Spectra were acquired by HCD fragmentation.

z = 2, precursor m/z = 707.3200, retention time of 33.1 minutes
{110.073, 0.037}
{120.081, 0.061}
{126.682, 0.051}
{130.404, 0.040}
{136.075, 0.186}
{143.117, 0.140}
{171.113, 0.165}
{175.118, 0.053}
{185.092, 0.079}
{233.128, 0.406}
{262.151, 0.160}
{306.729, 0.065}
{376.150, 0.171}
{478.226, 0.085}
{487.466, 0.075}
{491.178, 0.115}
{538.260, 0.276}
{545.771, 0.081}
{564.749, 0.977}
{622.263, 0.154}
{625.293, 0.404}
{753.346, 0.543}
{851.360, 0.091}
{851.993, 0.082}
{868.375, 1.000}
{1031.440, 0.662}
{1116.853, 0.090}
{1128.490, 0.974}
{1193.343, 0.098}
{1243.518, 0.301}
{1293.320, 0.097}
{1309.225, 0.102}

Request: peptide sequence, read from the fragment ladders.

A neutral mass of 1412.625 Da follows from the precursor at m/z 707.3200 with charge 2+.

y ladder as read from the C-terminus, with water plus a proton (19.018) as the base:
y1 175.118: +156.100 = R
y2 262.151: +87.033 = S
y4 538.260: +276.109 = perhaps E + F (order unknown)
y5 625.293: +87.033 = S
y6 753.346: +128.053 = Q
y7 868.375: +115.029 = D
y8 1031.440: +163.065 = Y
y9 1128.490: +97.050 = P
y10 1243.518: +115.028 = D
The gap from the last y ion to the whole peptide (MH+) is 170.11, which corresponds to perhaps A + V, or G + L/I (order unknown)

The steps fix [170.11 Da]DPYDQS[276.109 Da]SR, where a mass stands for residues that they leave open.

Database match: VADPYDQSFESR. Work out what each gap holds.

- VA: calculated 170.106, observed 170.11
- FE: calculated 276.111, observed 276.109
The peptide's calculated mass is 1412.621 Da.

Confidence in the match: confident, 99%
Annotated peaks:
ion	m/z
F immonium	120.081
Y immonium	136.075
a2	143.117
b2	171.113
y1	175.118
y2	262.151
int(DPY)	376.150
int(DPYD)	491.178
y4	538.260
y9(2+)	564.749
y10(2+)	622.263
y5	625.293
y6	753.346
y7	868.375
y8	1031.440
y9	1128.490
y10	1243.518